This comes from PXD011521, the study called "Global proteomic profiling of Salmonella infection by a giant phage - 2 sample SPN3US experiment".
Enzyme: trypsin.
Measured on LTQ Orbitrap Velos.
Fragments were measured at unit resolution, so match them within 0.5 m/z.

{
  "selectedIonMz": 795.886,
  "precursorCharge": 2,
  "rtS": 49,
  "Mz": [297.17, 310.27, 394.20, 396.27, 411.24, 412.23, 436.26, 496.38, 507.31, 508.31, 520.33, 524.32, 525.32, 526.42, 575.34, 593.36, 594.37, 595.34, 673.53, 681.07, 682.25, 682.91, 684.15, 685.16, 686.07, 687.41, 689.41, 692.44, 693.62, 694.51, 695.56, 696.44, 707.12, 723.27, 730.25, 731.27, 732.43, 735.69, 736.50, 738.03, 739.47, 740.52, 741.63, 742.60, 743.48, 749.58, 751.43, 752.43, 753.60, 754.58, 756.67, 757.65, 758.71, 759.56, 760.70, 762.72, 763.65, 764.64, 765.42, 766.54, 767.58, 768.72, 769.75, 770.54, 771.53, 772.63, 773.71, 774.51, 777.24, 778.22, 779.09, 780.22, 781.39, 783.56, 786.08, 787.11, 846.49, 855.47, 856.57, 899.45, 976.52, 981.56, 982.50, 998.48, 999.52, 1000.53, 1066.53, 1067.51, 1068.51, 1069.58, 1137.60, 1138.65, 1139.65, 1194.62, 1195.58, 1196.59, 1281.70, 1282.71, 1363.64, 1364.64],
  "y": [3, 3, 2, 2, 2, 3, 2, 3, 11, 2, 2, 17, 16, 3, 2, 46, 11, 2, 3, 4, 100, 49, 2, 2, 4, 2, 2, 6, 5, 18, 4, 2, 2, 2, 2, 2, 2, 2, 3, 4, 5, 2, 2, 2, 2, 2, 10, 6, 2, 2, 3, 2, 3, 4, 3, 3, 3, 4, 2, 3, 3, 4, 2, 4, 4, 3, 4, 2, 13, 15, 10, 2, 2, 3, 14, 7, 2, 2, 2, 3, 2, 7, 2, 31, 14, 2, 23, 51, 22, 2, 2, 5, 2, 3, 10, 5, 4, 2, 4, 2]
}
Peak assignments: y13 2+ 682.25; y9 1067.51; y5 593.36; b10 998.48; y9 M+1 1068.51; b6 524.32; b10 M+1 999.52; b6-NH3 507.31; y5 M+1 594.37; y11 1195.58; b10-NH3 981.56; y6 692.44; y10 1138.65; y14 2+ 739.47; y11 M+1 1196.59; b13 1281.70; y13 1363.64; a3 297.17; b8 736.50; b9 899.45; y2 310.27; b6-NH3 M+1 508.31; b4 396.27; b10-NH3 M+1 982.50; y10 M+1 1139.65; y13 M+1 1364.64; b5-NH3 436.26; b13 M+1 1282.71
Peptide matches: {"INPAGAPN[Deamidated]YVPGEYK": "95%"}
Calculated mass: 1589.7726 Da
Share of listed intensity explained: 52%
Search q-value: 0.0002
Precursor neutral mass: 1589.757 Da
Order not shown by the fragments: P3-A4, P7-N8, P11-E13, Y14-K15